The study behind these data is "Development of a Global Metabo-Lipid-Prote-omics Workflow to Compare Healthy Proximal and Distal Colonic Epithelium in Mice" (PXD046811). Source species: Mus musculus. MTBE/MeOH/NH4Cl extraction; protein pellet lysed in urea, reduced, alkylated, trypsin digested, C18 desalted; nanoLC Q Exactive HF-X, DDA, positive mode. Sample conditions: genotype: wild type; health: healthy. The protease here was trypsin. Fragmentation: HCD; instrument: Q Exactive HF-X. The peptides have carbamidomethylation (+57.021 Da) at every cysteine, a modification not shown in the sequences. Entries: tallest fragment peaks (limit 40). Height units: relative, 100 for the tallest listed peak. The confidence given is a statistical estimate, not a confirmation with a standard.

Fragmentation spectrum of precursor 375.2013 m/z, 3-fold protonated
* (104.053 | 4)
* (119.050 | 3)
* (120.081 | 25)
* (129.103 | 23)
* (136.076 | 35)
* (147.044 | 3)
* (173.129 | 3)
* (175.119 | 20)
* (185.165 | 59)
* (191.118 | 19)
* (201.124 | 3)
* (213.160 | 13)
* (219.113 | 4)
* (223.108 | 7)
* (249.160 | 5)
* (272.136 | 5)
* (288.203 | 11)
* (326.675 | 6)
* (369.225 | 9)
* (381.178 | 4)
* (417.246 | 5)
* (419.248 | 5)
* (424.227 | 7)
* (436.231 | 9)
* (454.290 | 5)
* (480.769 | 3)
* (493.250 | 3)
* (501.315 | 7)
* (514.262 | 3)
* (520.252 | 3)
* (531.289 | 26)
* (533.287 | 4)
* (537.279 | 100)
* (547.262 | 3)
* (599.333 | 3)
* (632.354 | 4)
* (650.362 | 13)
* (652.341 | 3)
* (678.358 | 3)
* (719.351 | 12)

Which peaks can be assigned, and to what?
M immonium 104.05; Y immonium 136.08; y1+ 175.12; a2+ 249.16; y2+ 288.20; y3+ 419.25; y7++ 424.23; y8++ 480.77; y4+ 533.29; y6+ 719.35

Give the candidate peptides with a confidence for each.
#1 YLKADNMIR: confident